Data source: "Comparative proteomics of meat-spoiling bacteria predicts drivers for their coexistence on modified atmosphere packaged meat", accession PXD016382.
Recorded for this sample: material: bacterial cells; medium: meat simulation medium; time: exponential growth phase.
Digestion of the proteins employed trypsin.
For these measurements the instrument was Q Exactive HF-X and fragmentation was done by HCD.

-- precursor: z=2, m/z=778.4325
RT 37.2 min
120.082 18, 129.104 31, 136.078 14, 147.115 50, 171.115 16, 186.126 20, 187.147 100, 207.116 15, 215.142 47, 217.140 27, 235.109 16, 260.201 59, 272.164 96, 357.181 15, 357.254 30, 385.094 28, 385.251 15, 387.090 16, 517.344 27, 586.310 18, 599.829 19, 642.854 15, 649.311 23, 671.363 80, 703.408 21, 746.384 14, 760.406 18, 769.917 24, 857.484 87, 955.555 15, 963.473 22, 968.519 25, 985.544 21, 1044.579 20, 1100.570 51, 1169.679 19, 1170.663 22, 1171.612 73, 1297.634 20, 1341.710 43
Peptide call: TLGLADQPNEKEIK
Confidence: near certain
Runners-up: none in contention
PTMs: none
Elemental formula: C67H114N18O24
Calculated mass: 1554.8253 Da
Precursor error: +16.1 ppm
Source protein: DsbA family protein (RAK27_08750, A0AAW9JT19)
Protein positions: 120-133
Annotation:
y1-H2O 129.104
y1 147.115
internal LG 171.115
a2 187.147
b2 215.142
y2 260.201
b3 272.164
internal GLAD 357.181
a4 357.254
b4 385.251
y4 517.344
y10²⁺ 586.310
y11²⁺ 642.854
y12²⁺ 671.363
parent-NH3²⁺ 769.917
y7 857.484
y8-NH3 968.519
y8 985.544
y9 1100.570
y10 1171.612
y12 1341.710